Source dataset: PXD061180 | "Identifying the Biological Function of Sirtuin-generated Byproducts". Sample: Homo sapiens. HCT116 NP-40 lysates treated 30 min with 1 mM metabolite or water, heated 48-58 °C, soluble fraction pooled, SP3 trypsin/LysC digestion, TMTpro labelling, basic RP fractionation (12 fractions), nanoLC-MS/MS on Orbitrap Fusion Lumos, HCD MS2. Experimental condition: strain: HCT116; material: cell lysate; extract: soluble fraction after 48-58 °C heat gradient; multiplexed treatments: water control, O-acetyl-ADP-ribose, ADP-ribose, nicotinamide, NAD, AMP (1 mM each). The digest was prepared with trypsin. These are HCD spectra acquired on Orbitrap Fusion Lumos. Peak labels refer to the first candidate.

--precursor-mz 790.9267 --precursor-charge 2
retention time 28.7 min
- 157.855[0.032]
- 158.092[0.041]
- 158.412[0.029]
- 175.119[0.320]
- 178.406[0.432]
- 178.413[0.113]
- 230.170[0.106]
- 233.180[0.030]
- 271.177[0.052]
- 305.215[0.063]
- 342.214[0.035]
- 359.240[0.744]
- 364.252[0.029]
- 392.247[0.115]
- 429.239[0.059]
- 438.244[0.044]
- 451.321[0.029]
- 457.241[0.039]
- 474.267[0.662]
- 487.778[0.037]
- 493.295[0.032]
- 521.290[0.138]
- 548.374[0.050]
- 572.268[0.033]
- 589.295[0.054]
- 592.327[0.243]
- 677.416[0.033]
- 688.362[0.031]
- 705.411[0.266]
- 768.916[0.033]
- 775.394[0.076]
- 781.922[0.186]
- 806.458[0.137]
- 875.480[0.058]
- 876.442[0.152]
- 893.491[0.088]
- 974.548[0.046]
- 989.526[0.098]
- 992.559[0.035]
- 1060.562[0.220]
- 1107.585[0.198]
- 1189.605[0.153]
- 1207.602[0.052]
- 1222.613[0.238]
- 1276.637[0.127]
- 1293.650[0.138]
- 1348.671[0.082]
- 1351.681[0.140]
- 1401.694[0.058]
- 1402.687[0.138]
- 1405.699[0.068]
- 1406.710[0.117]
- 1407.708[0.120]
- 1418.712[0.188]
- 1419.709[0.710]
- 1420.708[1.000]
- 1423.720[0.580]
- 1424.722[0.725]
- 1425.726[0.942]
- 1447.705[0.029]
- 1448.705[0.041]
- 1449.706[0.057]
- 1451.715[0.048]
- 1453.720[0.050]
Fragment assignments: y1 175.119, y3 359.240, y4 474.267, y5 589.295, y6 688.362, y7 775.394, y8 876.442, y9 989.526, y10 1060.562, y11 1189.605, b1 392.247, b2 521.290, b3 592.327, b4 705.411, b5 806.458, b6 893.491, b7 992.559, b8 1107.585, b9 1222.613, b10 1293.650, y1-NH3 158.092, y2-NH3 271.177, y3-NH3 342.214, y4-NH3 457.241, y5-NH3 572.268, b6-H2O 875.480, b7-H2O 974.548, a1 364.252, a2 493.295, a4 677.416, prec-H2O++ 781.922, whole tag 305.215
Call: (+304.21)-SEAITSVDDAIR
ID confidence: 99%
Lower-ranked matches: none
PTMs: a TMTpro tag on the N-terminus | Molecular formula: C60[13C]7H114N16[15N]2O25 | Calculated monoisotopic mass: 1579.8378 Da | Precursor error: +0.7 ppm | Explained intensity: 43% | Bond coverage: 11 of 11 | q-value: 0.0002 | Source protein: Epidermal growth factor receptor kinase substrate 8-like protein 2 (EPS8L2, Q9H6S3) | Organism: Homo sapiens | Measured neutral mass: 1579.839 Da | Residues whose order the peaks leave open: none